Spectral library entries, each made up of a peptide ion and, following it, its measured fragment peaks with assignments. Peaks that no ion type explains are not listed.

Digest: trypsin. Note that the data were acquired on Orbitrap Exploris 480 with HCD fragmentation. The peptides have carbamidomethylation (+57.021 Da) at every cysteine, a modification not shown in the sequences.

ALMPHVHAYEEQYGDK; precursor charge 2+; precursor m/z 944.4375
110.071 11 imm H
129.102 20 y1-H2O
130.086 11 y1-NH3
136.076 14 imm Y
147.113 24 y1
157.133 28 a2
185.128 42 b2
207.124 21 PH-CO internal
235.119 88 PH internal
237.135 14 HV internal
262.140 17 y2
319.161 42 y3
334.187 22 PHV internal
482.224 48 y4
522.285 11 a5
542.283 11 PHVHA internal
550.280 32 b5
593.258 11 y5-NH3
610.283 13 y5
621.353 21 a6
649.349 27 b6
738.331 23 y12(2+)
739.328 26 y6
786.408 16 b7
786.857 90 y13(2+)
852.376 12 y14(2+)
852.878 15 y14(2+) 13C
868.368 15 y7
1031.431 30 y8
1102.468 46 y9
1239.527 100 y10
1278.593 14 b11
1338.595 36 y11
1406.652 14 b12
1475.653 12 y12
1572.707 21 y13
Reliability: confident, 99%

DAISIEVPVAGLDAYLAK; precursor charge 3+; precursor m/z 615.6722
129.102 25 y1-H2O
136.076 30 imm Y
147.113 27 y1
159.076 47 a2
169.134 54 VP-CO internal
187.071 44 b2
197.129 30 VP internal
201.123 67 y2-NH3
218.150 52 y2
243.135 18 IE internal
300.154 22 b3
330.166 68 SIE internal
331.235 20 y3
369.177 29 b4-H2O
387.187 21 b4
482.261 25 b5-H2O
559.317 33 y11(2+)
565.335 28 y5
629.315 27 b6
680.360 55 y6
850.466 64 y8
921.504 100 y9
1020.569 26 y10
1117.626 61 y11
Reliability: confident, 99%